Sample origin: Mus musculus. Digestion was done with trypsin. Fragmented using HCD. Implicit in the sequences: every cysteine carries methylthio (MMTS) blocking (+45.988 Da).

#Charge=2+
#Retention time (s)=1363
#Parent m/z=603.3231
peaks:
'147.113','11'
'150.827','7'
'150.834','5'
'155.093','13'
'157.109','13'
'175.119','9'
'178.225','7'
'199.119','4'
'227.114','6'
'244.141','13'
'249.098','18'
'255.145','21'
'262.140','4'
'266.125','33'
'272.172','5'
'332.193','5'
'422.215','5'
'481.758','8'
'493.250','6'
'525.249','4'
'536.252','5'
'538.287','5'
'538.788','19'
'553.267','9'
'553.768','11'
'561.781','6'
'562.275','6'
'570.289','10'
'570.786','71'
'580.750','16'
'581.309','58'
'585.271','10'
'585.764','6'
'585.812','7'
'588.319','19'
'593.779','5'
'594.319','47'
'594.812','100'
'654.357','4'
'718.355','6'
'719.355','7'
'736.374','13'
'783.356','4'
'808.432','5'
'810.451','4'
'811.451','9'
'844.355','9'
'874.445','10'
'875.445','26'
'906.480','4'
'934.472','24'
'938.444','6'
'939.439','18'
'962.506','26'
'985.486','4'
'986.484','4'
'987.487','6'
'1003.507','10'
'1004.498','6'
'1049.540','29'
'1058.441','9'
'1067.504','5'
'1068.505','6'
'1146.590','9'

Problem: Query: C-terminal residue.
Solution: That is arginine (R).

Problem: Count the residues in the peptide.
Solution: Length: 12 residues.

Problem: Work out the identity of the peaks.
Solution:
157.109,y1-H2O
175.119,y1
227.114,b2-NH3
244.141,b2
255.145,y2-NH3
272.172,y2
481.758,y10++
594.319,precursor-H2O++
594.812,precursor-NH3++
654.357,y6
736.374,b8
808.432,y8
906.480,a10
934.472,b10
962.506,y10
1049.540,y11

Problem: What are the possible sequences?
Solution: RSPGPGPSPTPR
Assignment confidence: confident

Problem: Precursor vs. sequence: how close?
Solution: The calculated m/z comes out at 603.3229, for an error of +0.3 ppm.

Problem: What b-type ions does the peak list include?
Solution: b2, b8 and b10.

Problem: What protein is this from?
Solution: Calmodulin-regulated spectrin-associated protein 3 (Camsap3, Q80VC9), residues 766 to 777.

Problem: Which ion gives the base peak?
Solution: m/z 594.812 is assigned as precursor-NH3++, that is, the whole peptide after loss of ammonia.